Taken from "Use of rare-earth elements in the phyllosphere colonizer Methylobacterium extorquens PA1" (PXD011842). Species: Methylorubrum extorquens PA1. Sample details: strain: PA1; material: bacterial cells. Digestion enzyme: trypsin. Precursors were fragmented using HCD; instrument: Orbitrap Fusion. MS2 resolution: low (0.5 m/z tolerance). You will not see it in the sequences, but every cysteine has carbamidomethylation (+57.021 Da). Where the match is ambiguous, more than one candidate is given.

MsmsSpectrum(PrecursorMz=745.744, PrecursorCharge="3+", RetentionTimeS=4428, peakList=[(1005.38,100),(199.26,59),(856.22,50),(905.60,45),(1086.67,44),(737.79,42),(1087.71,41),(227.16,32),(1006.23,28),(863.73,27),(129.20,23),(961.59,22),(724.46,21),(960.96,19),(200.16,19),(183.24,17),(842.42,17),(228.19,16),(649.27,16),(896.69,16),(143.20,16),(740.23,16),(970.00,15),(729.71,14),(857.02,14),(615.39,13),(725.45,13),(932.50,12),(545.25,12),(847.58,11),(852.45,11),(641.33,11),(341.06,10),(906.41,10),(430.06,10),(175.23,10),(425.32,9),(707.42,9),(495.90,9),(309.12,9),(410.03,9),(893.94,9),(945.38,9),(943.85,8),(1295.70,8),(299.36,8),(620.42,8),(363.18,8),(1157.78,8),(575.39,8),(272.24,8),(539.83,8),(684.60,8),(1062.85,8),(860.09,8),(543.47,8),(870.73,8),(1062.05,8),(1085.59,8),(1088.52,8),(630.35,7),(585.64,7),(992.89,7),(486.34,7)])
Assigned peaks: 175.23 y1 +R; 486.34 y4 +VVL; 615.39 y5 +E; 842.42 y7 +IN; 1086.67 y9 +PF; 1157.78 y10 +A; 856.22 y15++; 905.60 y16++ +V; 970.00 y17++ +Q; 1005.38 y18++ +A; 1062.05 y19++ +L; 227.16 b2 +IL; 539.83 b10++; 575.39 b11++ +A; 896.69 y16-H2O++; 707.42 b7-H2O; 199.26 a2
Best candidate: ILAQVAESEHAPFINEVVLR
Reliability: near certain
Other candidates: none
Formula: C101H163N27O30; Theoretical neutral mass: 2234.2059 Da; Intensity explained: 42%; Bonds covered: 11 of 19; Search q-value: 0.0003; Protein match: Ribonuclease R (rnr, A0AAX3WLK4); Position in protein: 529-548; Species: Methylorubrum extorquens; Neutral mass: 2234.210 Da; Residues the ladder does not order: A6-H10, P12-F13, I14-N15, V17-L19